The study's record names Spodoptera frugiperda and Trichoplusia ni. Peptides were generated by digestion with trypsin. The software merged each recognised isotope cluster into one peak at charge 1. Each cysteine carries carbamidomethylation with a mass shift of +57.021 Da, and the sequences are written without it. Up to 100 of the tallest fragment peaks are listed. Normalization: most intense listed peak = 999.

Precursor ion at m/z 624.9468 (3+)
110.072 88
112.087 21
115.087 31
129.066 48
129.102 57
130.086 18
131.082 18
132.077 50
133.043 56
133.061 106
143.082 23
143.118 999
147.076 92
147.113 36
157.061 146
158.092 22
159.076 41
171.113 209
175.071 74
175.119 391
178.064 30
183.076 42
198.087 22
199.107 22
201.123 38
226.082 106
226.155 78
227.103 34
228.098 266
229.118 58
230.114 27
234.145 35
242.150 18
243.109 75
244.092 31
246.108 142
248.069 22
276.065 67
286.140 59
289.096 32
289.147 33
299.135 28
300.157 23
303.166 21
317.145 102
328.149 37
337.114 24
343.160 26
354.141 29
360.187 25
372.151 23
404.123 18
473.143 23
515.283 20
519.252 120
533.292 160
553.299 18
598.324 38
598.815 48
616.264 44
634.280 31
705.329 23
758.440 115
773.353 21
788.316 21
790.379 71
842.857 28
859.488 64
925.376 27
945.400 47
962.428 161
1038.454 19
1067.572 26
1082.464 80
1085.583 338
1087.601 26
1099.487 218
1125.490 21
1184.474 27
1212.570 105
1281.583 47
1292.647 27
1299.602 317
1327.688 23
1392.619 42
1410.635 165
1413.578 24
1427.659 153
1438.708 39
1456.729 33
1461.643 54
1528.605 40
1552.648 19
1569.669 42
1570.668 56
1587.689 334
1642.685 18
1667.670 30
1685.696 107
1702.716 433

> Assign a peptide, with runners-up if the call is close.
#1 GIDCQSLHGDRDQTDR	confident, 99%

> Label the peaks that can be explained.
110.072 imm. H
112.087 imm. R-NH3
133.043 imm. C(cam)
143.118 a2
158.092 y1-NH3
171.113 b2
175.119 y1
201.123 SL internal
229.118 ID internal
230.114 QT internal
244.092 DQ internal
248.069 DC-CO internal
276.065 DC internal
286.140 b3
289.096 CQ internal
404.123 DCQ internal
519.252 y4
616.264 y5-H2O
634.280 y5
705.329 y12-H2O++
773.353 y6-NH3
790.379 y6
842.857 y14-H2O++
945.400 y8-NH3
962.428 y8
1082.464 y9-NH3
1099.487 y9
1212.570 y10
1281.583 y11-H2O
1299.602 y11
1410.635 y12-NH3
1427.659 y12
1569.669 y13-H2O
1570.668 y13-NH3
1587.689 y13
1685.696 y14-NH3
1702.716 y14